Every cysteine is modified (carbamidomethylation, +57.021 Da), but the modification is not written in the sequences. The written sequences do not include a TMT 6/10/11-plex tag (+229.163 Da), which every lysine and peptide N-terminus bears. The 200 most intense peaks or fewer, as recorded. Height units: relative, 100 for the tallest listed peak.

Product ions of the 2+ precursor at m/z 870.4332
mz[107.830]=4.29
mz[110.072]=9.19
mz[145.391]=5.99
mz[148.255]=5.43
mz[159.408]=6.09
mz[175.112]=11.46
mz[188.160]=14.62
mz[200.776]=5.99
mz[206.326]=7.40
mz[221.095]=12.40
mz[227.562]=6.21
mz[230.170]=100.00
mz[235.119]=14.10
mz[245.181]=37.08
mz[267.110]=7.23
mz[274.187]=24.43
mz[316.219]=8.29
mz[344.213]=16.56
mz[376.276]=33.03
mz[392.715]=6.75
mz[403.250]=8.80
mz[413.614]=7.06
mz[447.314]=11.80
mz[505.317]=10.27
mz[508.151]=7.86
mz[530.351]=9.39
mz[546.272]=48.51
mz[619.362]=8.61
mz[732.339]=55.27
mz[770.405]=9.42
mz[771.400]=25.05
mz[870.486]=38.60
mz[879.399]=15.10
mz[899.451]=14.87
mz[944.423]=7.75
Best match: NSDADFQNNEK, probability 0.99
Mods: only the fixed ones
Formula: C67[13C]8H116N18[15N]2O27
Precursor error: -0.5 ppm
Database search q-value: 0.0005
Species: Homo sapiens
Order not shown by the fragments: S2-D3, A4-D5, Q7-N8
Peak labels: 230.17 [tag ion], 316.22 [a1], 344.21 [b1], 376.28 [y1], 403.25 [a2], 505.32 [y2], 546.27 [b3], 619.36 [y3], 732.34 [b5], 879.40 [b6]

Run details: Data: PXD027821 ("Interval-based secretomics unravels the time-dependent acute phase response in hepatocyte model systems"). Material from Homo sapiens was analysed. Experimental condition: material: secretome (cell culture supernatant). The protein sample was treated with trypsin for digestion. Analysis was carried out on Q Exactive.